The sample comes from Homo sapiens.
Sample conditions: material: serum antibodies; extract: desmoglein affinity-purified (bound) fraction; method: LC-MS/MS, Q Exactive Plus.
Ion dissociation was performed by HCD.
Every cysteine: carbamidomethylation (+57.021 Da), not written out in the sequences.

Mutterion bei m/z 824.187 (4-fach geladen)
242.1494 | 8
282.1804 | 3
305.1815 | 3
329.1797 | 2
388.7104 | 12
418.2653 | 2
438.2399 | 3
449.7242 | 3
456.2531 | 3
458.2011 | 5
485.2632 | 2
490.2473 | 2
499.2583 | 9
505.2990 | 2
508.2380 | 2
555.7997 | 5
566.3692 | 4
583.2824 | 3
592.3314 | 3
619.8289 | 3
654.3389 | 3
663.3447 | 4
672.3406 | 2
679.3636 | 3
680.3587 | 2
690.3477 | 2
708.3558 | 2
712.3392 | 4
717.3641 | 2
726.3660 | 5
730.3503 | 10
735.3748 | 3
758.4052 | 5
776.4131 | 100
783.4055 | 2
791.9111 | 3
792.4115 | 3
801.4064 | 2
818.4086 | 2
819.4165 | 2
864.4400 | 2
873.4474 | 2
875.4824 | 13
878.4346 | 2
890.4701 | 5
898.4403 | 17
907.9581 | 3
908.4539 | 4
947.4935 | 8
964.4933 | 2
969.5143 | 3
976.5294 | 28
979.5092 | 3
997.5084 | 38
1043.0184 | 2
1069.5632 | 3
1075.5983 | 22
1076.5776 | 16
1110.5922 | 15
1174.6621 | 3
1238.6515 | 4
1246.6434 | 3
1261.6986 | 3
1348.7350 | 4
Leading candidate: TSGVHTFPAVLQSSGLYSLSSVVTVPSSSLGTK, 99%
Elemental formula: C146H237N37O49 | Cleavages seen: 22 of 32 | Protein: Immunoglobulin heavy constant gamma 4 (IGHG4, P01861) | Position in protein: 47-79 | Organism: Homo sapiens | Precursor neutral mass: 3292.719 Da | Order not shown by the fragments: T1-T6, P8-A9, S14-G15, S18-L19, G31-K33
Peak labels:
776.4131 → y8
997.5084 → b10
976.5294 → y10
1075.5983 → y11
898.4403 → b9
1110.5922 → b11
875.4824 → y9
388.7104 → y8++
730.3503 → b7
499.2583 → b10++
242.1494 → int LQ
758.4052 → y8-H2O
726.3660 → b15-H2O++
555.7997 → b11++
1238.6515 → b12
712.3392 → b7-H2O
1348.7350 → y14
908.4539 → b18-NH3++
663.3447 → b13++
1174.6621 → y12
619.8289 → b12++
792.4115 → b16++ iso1
654.3389 → b13-H2O++
592.3314 → y6
679.3636 → y7
305.1815 → y3
791.9111 → b16++
583.2824 → b6
1261.6986 → y13
449.7242 → b9++
969.5143 → a10
438.2399 → y9++
907.9581 → b18-H2O++
735.3748 → b15++
964.4933 → b19-H2O++
418.2653 → y4
490.2473 → b10-H2O++
505.2990 → y5
329.1797 → int LQS
783.4055 → b16-NH3++
864.4400 → b17-H2O++
873.4474 → b17++